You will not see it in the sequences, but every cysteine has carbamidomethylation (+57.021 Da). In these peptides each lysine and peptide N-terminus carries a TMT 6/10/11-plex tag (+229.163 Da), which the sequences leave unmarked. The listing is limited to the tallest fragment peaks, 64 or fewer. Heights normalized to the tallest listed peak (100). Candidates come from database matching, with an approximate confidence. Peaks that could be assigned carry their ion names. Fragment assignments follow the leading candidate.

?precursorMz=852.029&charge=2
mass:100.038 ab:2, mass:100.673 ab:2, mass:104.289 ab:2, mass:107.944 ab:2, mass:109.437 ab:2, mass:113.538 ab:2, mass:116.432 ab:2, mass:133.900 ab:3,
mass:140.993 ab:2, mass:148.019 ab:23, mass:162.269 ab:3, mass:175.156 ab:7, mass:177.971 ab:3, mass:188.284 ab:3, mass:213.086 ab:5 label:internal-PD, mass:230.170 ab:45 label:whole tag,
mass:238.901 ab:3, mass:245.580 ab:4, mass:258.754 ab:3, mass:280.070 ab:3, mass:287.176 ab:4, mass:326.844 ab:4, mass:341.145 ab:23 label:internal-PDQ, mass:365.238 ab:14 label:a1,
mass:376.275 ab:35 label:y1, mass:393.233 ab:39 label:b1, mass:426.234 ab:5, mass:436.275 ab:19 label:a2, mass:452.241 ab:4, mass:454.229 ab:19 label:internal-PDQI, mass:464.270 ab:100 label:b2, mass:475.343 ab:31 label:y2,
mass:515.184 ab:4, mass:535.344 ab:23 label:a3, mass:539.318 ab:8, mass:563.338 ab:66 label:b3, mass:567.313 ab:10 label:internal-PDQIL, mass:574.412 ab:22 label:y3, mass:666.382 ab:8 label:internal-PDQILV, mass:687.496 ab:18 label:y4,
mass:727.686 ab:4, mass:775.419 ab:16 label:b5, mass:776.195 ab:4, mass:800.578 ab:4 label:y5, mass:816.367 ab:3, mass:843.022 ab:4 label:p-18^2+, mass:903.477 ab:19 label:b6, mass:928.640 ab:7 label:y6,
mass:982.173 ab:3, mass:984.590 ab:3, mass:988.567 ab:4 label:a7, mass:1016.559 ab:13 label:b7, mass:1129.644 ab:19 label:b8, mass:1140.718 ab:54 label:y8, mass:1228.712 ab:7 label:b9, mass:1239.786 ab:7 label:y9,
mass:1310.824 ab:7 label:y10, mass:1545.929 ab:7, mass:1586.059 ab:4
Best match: YAVPDQILVVK 0.99
Modified residues: only the fixed ones
Elemental formula: C75[13C]8H137N15[15N]2O20
Intensity explained: 83%
Bonds covered: 9 of 10
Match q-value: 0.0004
Protein match: Acetyl-coenzyme A synthetase 2-like, mitochondrial (Acss1, Q99NB1)
Location: 616-626
Protein's organism: Mus musculus
Neutral mass: 1702.043 Da
Stretches of unproven order: P4-D5

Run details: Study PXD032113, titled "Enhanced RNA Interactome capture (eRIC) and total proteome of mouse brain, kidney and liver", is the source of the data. Derived from Mus musculus. The protein sample was treated with trypsin for digestion. Acquisition was done on Orbitrap Fusion Lumos.